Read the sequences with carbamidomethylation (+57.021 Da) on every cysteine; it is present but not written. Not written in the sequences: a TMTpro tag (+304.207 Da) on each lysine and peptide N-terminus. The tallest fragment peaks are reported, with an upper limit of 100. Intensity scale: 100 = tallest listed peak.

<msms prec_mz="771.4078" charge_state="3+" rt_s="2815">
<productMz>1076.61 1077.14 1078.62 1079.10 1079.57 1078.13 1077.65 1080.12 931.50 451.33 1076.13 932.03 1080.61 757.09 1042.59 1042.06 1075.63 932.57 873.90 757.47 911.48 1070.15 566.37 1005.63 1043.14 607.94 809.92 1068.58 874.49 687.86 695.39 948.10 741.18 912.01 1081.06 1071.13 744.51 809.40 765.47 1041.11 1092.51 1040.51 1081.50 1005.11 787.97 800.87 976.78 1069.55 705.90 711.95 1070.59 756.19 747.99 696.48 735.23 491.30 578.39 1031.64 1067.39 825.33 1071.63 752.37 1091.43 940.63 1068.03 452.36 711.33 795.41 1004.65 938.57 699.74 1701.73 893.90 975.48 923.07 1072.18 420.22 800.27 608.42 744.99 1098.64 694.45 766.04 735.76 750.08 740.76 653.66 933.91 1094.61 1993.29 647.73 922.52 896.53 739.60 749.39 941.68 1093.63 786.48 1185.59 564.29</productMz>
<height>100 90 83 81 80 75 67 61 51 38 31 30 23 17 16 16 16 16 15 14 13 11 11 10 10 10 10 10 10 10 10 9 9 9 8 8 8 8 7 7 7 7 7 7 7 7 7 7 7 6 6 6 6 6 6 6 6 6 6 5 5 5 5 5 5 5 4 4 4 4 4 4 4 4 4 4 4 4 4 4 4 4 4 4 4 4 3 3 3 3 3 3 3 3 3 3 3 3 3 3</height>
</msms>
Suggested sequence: GESCSLCSKEDK (confidence 0.90)
Modified residues: only the fixed ones
Monoisotopic mass: 2311.1970 Da
Precursor error: +2.0 ppm
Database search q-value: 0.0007
Measured neutral mass: 2311.202 Da
Order taken from the database: G1-E2
Annotation: y1 at 451.33, y1 13C at 452.36, b2 at 491.30, y2 at 566.37, b3 at 578.39, y5++ or y10+++ at 607.94, y6++ at 687.86, y3 at 695.39, y7++ at 744.51, y8++ at 787.97, b9++ at 809.40, b5 at 825.33, b10++ at 873.90, y10++ at 911.48, b11++ at 931.50, b6 at 938.57, b7 at 1098.64, b8 at 1185.59

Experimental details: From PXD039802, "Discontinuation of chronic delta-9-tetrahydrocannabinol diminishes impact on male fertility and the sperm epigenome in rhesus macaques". Sample species: Macaca mulatta. Seminal fluid proteins digested on S-Trap micro with trypsin, labelled with TMTpro 18-plex in two plexes with pooled references; 2D reversed-phase fractionation (20 fractions), 140-min LC, Orbitrap Fusion SPS-MS3. Proteolysis was carried out with trypsin. Instrument = Orbitrap Fusion. Low-resolution MS/MS; allow 0.5 m/z on fragment masses.